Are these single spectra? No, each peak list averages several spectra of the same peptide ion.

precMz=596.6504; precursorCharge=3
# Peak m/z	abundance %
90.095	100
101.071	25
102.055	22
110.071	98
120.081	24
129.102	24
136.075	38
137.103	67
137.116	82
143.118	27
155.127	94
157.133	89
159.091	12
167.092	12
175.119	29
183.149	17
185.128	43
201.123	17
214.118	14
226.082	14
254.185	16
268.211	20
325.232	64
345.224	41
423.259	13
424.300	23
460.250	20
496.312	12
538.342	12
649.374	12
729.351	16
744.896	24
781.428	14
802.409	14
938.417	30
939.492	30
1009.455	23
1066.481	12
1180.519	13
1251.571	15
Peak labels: [(155.127, "y1 +K[+8.0142]"), (268.211, "y2 +I"), (325.232, "y3 +G"), (424.300, "y4 +V"), (538.342, "y5 +N"), (781.428, "y7 +DQ"), (744.896, "y13^2+"), (802.409, "y14^2+ +D"), (185.128, "b2 +LA"), (137.116, "y1-18"), (649.374, "y6-17"), (157.133, "a2"), (101.071, "imm. Q"), (102.055, "imm. E")]
Peptide: LADLR[+10.0083]GQNEDQNVGIK[+8.0142]
Assignment confidence: 99%
Alternative assignments: none close
Theoretical neutral mass: 1786.9292 Da | Taxon: Escherichia coli | Order not shown by the fragments: L1-A2, L4-E9, D10-Q11

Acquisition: Derived from Escherichia coli. Fragmentation used: HCD.